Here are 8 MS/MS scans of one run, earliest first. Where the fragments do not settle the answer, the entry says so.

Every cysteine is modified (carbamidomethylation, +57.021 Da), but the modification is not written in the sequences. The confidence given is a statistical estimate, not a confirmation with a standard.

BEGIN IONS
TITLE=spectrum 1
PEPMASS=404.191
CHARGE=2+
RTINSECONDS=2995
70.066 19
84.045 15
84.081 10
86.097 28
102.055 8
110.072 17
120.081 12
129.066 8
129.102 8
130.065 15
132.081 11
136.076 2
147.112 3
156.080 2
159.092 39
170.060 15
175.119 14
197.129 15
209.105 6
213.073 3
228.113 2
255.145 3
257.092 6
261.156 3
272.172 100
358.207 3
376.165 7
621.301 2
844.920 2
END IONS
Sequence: not identified

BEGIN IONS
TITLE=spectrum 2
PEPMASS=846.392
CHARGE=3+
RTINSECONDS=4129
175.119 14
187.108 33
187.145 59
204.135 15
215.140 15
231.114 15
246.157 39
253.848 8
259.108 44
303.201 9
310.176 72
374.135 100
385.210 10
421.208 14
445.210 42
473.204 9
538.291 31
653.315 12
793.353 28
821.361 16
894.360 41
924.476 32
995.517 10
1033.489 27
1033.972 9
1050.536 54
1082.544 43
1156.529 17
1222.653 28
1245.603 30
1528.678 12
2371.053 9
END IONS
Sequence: unidentified

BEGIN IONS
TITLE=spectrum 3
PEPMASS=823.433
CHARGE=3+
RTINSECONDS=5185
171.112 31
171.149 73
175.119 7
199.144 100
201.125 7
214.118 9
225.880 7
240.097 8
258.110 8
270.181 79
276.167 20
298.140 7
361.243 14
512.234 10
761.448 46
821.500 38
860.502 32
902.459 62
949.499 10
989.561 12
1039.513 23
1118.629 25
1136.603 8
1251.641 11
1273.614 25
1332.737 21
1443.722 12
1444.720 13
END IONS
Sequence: no peptide assigned
Several fragments fit a peptide of similar m/z: VVAVEQGDLLGLSFHPEITGETR [z=3] - y1 175.12, b2 199.14, b3 270.18, y2 276.17, y8 902.46, y9 1039.51, y11 1273.61, y13 1443.72

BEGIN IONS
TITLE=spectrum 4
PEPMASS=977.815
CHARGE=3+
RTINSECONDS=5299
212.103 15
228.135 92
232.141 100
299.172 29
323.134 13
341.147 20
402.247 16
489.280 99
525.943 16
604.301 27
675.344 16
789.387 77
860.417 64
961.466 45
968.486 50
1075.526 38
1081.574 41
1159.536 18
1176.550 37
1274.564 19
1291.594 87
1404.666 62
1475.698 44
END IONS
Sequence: none found

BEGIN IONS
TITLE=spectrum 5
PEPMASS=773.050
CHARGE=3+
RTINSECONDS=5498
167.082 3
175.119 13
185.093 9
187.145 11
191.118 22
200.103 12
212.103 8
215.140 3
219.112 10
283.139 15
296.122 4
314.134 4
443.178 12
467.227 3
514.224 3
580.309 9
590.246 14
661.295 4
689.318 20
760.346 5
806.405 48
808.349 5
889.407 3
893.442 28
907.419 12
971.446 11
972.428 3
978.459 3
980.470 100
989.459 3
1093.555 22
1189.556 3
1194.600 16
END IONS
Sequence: no reliable match

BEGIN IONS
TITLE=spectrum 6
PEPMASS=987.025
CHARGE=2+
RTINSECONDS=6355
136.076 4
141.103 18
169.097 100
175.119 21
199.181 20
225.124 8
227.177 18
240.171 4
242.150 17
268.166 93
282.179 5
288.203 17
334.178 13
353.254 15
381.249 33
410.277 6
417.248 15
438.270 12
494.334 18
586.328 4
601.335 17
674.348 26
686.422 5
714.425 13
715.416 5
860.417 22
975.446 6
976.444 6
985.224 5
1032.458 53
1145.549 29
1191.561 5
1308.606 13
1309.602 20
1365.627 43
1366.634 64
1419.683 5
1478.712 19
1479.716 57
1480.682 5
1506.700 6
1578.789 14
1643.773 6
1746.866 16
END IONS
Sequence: none found

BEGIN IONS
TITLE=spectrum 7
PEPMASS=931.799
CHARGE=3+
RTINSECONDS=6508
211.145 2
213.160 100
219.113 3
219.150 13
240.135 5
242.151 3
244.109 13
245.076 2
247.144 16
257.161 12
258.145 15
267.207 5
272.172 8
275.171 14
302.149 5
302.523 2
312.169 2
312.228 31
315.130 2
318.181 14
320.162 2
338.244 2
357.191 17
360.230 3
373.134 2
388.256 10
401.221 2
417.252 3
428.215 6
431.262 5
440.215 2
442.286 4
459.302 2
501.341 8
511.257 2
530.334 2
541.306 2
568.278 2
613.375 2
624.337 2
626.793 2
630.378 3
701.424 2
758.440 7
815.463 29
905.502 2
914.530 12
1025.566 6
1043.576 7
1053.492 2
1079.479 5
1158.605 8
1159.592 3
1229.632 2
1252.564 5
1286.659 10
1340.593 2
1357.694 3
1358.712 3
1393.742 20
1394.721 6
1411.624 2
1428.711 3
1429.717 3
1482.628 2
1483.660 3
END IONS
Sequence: unassigned

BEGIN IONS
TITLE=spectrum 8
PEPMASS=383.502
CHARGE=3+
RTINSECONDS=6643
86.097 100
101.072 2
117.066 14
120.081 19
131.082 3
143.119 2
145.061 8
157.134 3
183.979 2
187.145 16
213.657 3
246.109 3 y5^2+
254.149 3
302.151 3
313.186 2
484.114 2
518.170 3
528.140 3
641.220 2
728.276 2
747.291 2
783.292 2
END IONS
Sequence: EGDAERGSGDR - uncertain, 50%

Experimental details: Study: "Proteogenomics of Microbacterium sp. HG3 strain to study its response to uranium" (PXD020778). The sample under study is from Microbacterium sp. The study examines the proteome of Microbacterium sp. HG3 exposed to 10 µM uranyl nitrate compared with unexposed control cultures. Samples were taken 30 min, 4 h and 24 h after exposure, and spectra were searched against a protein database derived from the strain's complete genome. The sample: strain: HG3. Protease used: trypsin. Measured on Q Exactive HF.